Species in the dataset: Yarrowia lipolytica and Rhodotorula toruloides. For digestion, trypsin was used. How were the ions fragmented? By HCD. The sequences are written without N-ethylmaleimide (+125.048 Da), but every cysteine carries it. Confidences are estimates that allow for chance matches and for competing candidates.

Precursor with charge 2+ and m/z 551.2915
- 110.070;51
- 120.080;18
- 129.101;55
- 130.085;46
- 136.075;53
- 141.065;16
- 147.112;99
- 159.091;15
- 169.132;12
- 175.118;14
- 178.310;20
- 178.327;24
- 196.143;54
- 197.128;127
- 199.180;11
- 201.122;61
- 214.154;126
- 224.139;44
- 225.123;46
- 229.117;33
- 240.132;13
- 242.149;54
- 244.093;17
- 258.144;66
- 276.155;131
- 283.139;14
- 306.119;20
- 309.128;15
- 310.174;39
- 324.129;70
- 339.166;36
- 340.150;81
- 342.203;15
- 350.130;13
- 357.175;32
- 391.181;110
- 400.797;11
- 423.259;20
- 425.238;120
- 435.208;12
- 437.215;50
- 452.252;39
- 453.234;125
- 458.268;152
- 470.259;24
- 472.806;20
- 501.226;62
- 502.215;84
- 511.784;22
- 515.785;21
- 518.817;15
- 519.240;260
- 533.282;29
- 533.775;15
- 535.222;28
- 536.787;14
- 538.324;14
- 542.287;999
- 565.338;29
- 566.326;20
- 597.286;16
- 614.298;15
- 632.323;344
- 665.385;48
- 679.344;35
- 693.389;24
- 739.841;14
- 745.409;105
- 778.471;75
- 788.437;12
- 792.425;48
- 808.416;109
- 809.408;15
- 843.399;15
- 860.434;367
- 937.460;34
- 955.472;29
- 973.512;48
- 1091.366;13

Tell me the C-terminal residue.
Lysine, symbol K.

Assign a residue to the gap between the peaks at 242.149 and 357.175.
Observed 115.026, residue mass 115.027, matched to aspartate (D).

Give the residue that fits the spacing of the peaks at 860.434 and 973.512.
The peaks are 113.078 apart, matching leucine or isoleucine (L/I) with residue mass 113.084.

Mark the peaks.
147.11  y1 +K
276.16  y2 +E
391.18  y3 +D
519.24  y4 +Q
632.32  y5 +I
745.41  y6 +L
860.43  y7 +D
973.51  y8 +L
242.15  b2 +QL
357.18  b3 +D
470.26  b4 +L
955.47  b8
129.10  y1-H2O
130.09  y1-NH3
258.14  y2-H2O
501.23  y4-H2O
502.22  y4-NH3
843.40  y7-NH3
224.14  b2-H2O
225.12  b2-NH3
339.17  b3-H2O
340.15  b3-NH3
452.25  b4-H2O
453.23  b4-NH3
565.34  b5-H2O
693.39  b6-H2O
808.42  b7-H2O
809.41  b7-NH3
937.46  b8-H2O
214.15  a2
542.29  p-H2O(2+)
201.12  int LD-CO
229.12  int LD
244.09  int QD
342.20  int LDL

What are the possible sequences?
QLDLIQDEK, near certain, 99%

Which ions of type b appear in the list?
b2, b3, b4 and b8.

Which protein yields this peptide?
Uncharacterized protein (AAT19DRAFT_14581, A0A2T0A882, Rhodotorula toruloides), residues 597 to 605; the same sequence is also encoded elsewhere (other genes: 2).

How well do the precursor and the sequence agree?
Calculated m/z: 551.2930; error: -2.6 ppm.